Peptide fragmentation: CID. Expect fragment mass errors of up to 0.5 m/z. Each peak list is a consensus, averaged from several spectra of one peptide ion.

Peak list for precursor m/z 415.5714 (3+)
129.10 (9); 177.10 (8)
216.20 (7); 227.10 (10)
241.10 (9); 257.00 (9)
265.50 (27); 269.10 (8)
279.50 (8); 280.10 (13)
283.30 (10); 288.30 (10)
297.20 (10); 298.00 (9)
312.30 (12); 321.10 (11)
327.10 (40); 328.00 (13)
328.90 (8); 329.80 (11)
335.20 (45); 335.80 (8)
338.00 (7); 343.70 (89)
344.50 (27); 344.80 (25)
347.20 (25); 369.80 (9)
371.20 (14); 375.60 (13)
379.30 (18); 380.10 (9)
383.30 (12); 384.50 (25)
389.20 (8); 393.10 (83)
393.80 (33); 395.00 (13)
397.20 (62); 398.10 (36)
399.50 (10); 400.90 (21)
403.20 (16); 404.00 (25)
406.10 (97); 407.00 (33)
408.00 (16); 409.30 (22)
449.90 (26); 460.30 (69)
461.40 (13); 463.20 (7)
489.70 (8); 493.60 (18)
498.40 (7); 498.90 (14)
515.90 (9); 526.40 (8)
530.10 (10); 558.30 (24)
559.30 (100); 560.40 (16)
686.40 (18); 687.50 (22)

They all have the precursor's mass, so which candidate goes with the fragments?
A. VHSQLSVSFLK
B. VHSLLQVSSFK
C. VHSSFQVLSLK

C
Matched ions (b and y): 8 for A, 2 for B and 13 for C.

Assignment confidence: 0.99
Ions assigned:
559.30 y5
343.70 b6^2
393.10 b7^2 or b4-18
460.30 y4
449.90 b8^2
347.20 y3
558.30 b5
687.50 y6
686.40 b6
560.40 y5 13C
280.10 b5^2 or y5^2
129.10 y1-18